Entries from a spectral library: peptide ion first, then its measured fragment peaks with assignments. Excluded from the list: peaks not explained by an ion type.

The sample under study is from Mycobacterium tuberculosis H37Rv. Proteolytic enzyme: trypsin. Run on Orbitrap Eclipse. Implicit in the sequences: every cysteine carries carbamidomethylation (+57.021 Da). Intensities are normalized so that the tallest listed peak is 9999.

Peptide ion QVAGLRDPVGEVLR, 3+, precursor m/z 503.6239
{175.119, 1870} [y1]|{200.140, 1608} [a2]|{210.124, 662} [b2-H2O]|
{271.178, 432} [a3]|{282.146, 393} [b3-NH3]|{286.141, 469} [int. VGE]|
{361.702, 1507} [b7-H2O 2+]|{387.273, 1234} [y3]|{497.621, 4787} [p-H2O 3+]|
{516.314, 422} [y4]|{520.797, 685} [y9 2+]|{552.795, 450} [b11-H2O 2+]|
{573.337, 5307} [y5]|{577.339, 442} [y10 2+]|{605.851, 2494} [y11 2+]|
{641.369, 9999} [y12 2+]|{672.407, 497} [y6]|{690.901, 970} [y13 2+]|
{723.379, 2519} [b7-NH3]|{769.458, 2842} [y7]|{820.432, 1048} [b8-NH3]
How sure: firm, 99%

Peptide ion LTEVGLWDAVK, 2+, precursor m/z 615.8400
{129.102, 5201} [y1-H2O]|{130.086, 4638} [y1-NH3]|{147.113, 3514} [y1]|
{159.091, 2707} [imm(W)]|{187.144, 6582} [a2]|{197.129, 7960} [b2-H2O]|
{215.139, 5045} [b2]|{317.218, 3042} [y3]|{326.175, 3990} [b3-H2O]|
{618.327, 5547} [y5]|{731.411, 3824} [y6]|{788.432, 9999} [y7]|
{887.501, 5882} [y8]|{1016.547, 7771} [y9]
How sure: firm, 99%

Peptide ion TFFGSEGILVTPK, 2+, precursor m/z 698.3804
{120.080, 4354} [imm(F)]|{129.102, 1311} [y1-H2O]|{147.112, 774} [y1]|
{221.128, 9999} [a2]|{244.166, 2323} [y2]|{249.123, 2506} [b2]|
{345.214, 1977} [y3]|{444.281, 672} [y4]|{557.372, 1017} [y5]|
{727.472, 830} [y7]|{856.512, 641} [y8]|{1000.565, 1745} [y10]|
{1001.562, 2121} [y10 isotope]|{1147.637, 3126} [y11]
How sure: firm, 99%